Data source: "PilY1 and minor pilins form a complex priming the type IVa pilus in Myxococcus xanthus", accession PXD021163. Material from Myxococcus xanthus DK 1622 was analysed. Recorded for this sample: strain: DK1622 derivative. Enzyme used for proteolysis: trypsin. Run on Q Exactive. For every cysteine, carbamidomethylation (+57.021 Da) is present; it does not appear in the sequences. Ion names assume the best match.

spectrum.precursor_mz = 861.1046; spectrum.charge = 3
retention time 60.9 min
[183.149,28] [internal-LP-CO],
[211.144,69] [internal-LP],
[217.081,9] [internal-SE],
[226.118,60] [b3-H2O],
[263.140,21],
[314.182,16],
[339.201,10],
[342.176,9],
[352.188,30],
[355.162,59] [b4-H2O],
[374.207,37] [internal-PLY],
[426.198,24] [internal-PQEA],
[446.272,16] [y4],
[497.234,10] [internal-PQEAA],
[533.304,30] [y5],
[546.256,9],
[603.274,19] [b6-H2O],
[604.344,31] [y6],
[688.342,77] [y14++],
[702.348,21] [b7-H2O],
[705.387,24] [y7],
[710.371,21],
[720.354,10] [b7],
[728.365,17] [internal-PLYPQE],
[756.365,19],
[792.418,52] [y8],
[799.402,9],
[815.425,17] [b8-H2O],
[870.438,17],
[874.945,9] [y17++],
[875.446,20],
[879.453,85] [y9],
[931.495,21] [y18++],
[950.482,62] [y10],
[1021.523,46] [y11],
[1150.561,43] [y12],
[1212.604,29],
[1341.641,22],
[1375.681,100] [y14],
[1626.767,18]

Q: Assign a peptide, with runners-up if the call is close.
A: GVSEFTVLPLYPQEAASSTASSLAR (confidence 90%)

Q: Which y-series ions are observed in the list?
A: y4, y5, y6, y7, y8, y9, y10, y11, y12, y14, y17 and y18.

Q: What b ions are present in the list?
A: b7.

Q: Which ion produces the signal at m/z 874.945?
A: The m/z 874.945 peak is y17++, meaning the last 17 residues (PLYPQEAASSTASSLAR), charge 2+.

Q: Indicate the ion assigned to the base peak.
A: Ion y14 is the peak at m/z 1375.681: the last 14 residues (PQEAASSTASSLAR), charge 1+.